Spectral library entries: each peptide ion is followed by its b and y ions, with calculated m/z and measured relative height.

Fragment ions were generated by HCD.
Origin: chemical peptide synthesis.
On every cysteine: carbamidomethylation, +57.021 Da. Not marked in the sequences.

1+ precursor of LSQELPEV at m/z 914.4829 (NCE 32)
x:201.12 | h:6 | assignment:b2
x:247.13 | h:6 | assignment:y2
x:329.18 | h:21 | assignment:b3
x:344.18 | h:100 | assignment:y3
x:457.27 | h:15 | assignment:y4
x:458.22 | h:90 | assignment:b4
x:571.31 | h:15 | assignment:b5

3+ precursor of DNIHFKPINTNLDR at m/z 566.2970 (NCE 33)
x:175.12 | h:47 | assignment:y1
x:230.08 | h:100 | assignment:b2
x:259.14 | h:2 | assignment:y4++
x:290.15 | h:9 | assignment:y2
x:309.66 | h:2 | assignment:y5++
x:343.16 | h:6 | assignment:b3
x:366.69 | h:1 | assignment:y6++
x:378.20 | h:2 | assignment:b6++
x:403.23 | h:20 | assignment:y3
x:426.72 | h:13 | assignment:b7++
x:471.75 | h:32 | assignment:y8++
x:480.22 | h:33 | assignment:b4
x:483.26 | h:12 | assignment:b8++
x:517.27 | h:39 | assignment:y4
x:535.80 | h:22 | assignment:y9++
x:540.29 | h:3 | assignment:b9++
x:590.81 | h:5 | assignment:b10++
x:609.34 | h:22 | assignment:y10++
x:618.32 | h:66 | assignment:y5
x:627.29 | h:21 | assignment:b5
x:647.83 | h:2 | assignment:b11++
x:677.86 | h:64 | assignment:y11++
x:732.36 | h:94 | assignment:y6
x:734.41 | h:8 | assignment:y12++
x:755.38 | h:15 | assignment:b6
x:761.89 | h:3 | assignment:b13++
x:845.45 | h:16 | assignment:y7
x:942.50 | h:85 | assignment:y8
x:965.52 | h:4 | assignment:b8
x:1070.60 | h:18 | assignment:y9
x:1079.56 | h:2 | assignment:b9
x:1180.61 | h:2 | assignment:b10
x:1217.66 | h:7 | assignment:y10

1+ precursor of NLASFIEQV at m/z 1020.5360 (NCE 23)
x:228.13 | h:11 | assignment:b2
x:246.14 | h:15 | assignment:y2
x:299.17 | h:14 | assignment:b3
x:375.19 | h:13 | assignment:y3
x:386.20 | h:13 | assignment:b4
x:488.27 | h:21 | assignment:y4
x:533.27 | h:40 | assignment:b5
x:635.34 | h:20 | assignment:y5
x:646.36 | h:100 | assignment:b6
x:722.37 | h:27 | assignment:y6
x:775.40 | h:76 | assignment:b7
x:793.41 | h:19 | assignment:y7
x:903.46 | h:69 | assignment:b8
x:906.49 | h:4 | assignment:y8

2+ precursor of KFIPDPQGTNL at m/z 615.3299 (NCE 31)
x:132.10 | h:9 | assignment:y1
x:246.14 | h:27 | assignment:y2
x:276.17 | h:10 | assignment:b2
x:347.19 | h:3 | assignment:y3
x:389.25 | h:100 | assignment:b3
x:404.21 | h:3 | assignment:y4
x:413.73 | h:2 | assignment:b7++
x:442.24 | h:4 | assignment:b8++
x:486.31 | h:3 | assignment:b4
x:492.76 | h:2 | assignment:b9++
x:532.27 | h:3 | assignment:y5
x:549.78 | h:2 | assignment:b10++
x:601.33 | h:36 | assignment:b5
x:629.33 | h:38 | assignment:y6
x:698.39 | h:3 | assignment:b6
x:744.35 | h:3 | assignment:y7
x:826.45 | h:20 | assignment:b7
x:841.41 | h:44 | assignment:y8
x:883.47 | h:9 | assignment:b8
x:954.49 | h:4 | assignment:y9
x:984.51 | h:16 | assignment:b9
x:1098.56 | h:9 | assignment:b10

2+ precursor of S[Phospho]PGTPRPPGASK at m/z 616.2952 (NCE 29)
x:147.11 | h:12 | assignment:y1
x:234.14 | h:6 | assignment:y2
x:265.06 | h:3 | assignment:b2
x:405.24 | h:3 | assignment:y8++
x:423.13 | h:6 | assignment:b4
x:455.76 | h:22 | assignment:y9++
x:484.27 | h:27 | assignment:y10++
x:532.80 | h:100 | assignment:y11++
x:556.31 | h:13 | assignment:y6
x:676.28 | h:5 | assignment:b6
x:809.46 | h:41 | assignment:y8
x:910.51 | h:28 | assignment:y9
x:967.53 | h:6 | assignment:y10
x:998.45 | h:3 | assignment:b10

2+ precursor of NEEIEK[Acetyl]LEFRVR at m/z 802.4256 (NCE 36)
x:175.12 | h:50 | assignment:y1
x:244.09 | h:100 | assignment:b2
x:274.19 | h:16 | assignment:y2
x:373.14 | h:97 | assignment:b3
x:410.25 | h:3 | assignment:y6++
x:430.29 | h:4 | assignment:y3
x:486.22 | h:13 | assignment:b4
x:495.30 | h:47 | assignment:y7++
x:559.82 | h:12 | assignment:y8++
x:577.36 | h:36 | assignment:y4
x:615.26 | h:7 | assignment:b5
x:616.36 | h:41 | assignment:y9++
x:680.88 | h:42 | assignment:y10++
x:706.40 | h:12 | assignment:y5
x:745.40 | h:14 | assignment:y11++
x:819.48 | h:16 | assignment:y6
x:989.59 | h:17 | assignment:y7
x:1118.63 | h:20 | assignment:y8
x:1231.72 | h:9 | assignment:y9
x:1330.66 | h:11 | assignment:b10
x:1360.76 | h:4 | assignment:y10
x:1429.73 | h:4 | assignment:b11

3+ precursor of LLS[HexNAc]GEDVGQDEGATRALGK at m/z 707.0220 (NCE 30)
x:147.11 | h:2 | assignment:y1
x:204.13 | h:30 | assignment:y2
x:227.18 | h:42 | assignment:b2
x:317.22 | h:12 | assignment:y3
x:388.26 | h:13 | assignment:y4
x:544.36 | h:10 | assignment:y5
x:573.30 | h:8 | assignment:y11++
x:601.81 | h:23 | assignment:y12++
x:645.40 | h:12 | assignment:y6
x:651.34 | h:31 | assignment:y13++
x:708.86 | h:28 | assignment:y14++
x:716.44 | h:6 | assignment:y7
x:773.46 | h:28 | assignment:y8
x:801.89 | h:66 | assignment:y16++
x:902.51 | h:70 | assignment:y9
x:1017.53 | h:32 | assignment:y10
x:1145.59 | h:13 | assignment:y11
x:1202.61 | h:100 | assignment:y12
x:1301.68 | h:37 | assignment:y13
x:1416.71 | h:18 | assignment:y14
x:1602.77 | h:2 | assignment:y16

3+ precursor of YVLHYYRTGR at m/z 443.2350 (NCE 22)
x:263.14 | h:15 | assignment:b2
x:326.68 | h:1 | assignment:y5++
x:408.21 | h:7 | assignment:y6++
x:476.74 | h:25 | assignment:y7++
x:533.28 | h:100 | assignment:y8++
x:582.82 | h:13 | assignment:y9++